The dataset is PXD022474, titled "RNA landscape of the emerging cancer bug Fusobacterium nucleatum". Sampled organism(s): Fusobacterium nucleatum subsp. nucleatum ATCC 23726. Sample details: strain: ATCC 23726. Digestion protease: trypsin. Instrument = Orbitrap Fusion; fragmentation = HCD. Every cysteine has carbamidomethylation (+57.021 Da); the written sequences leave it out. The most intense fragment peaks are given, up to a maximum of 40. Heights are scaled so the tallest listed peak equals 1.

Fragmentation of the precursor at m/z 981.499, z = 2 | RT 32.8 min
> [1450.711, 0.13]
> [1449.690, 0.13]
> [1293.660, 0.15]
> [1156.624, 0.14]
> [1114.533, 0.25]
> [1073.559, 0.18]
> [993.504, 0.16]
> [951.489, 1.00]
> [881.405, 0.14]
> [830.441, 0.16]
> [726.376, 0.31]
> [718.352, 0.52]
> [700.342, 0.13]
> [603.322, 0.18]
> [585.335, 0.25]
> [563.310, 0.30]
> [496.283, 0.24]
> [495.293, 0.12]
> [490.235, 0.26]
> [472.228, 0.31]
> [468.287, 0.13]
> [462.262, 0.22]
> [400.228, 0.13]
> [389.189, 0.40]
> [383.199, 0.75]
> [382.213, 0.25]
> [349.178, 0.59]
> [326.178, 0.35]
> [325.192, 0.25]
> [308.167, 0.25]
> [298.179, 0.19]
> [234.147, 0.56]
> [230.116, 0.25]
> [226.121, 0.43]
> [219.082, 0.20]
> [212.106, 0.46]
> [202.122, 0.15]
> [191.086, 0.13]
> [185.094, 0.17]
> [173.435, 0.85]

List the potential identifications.
QTIGLSTFYPQYTIN(deam)SK (near certain)

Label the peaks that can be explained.
a2 = 202.12, b2-H2O = 212.11, PQ internal = 226.12, b2 = 230.12, y2 = 234.15, b3-H2O = 325.19, b3-NH3 = 326.18, y3 = 349.18, b4-H2O = 382.21, b4-NH3 = 383.20, YPQ internal = 389.19, b4 = 400.23, y4 = 462.26, PQYT internal = 490.24, b5-H2O = 495.29, b5-NH3 = 496.28, y5 = 563.31, PQYTI internal = 603.32, PQYTIN(deam) internal = 718.35, y6 = 726.38, b8-H2O = 830.44, y8 = 951.49, b9-H2O = 993.50, y12 = 1449.69

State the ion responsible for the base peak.
It is y8 at m/z 951.489: the last 8 residues (PQYTINSK), charge 1+.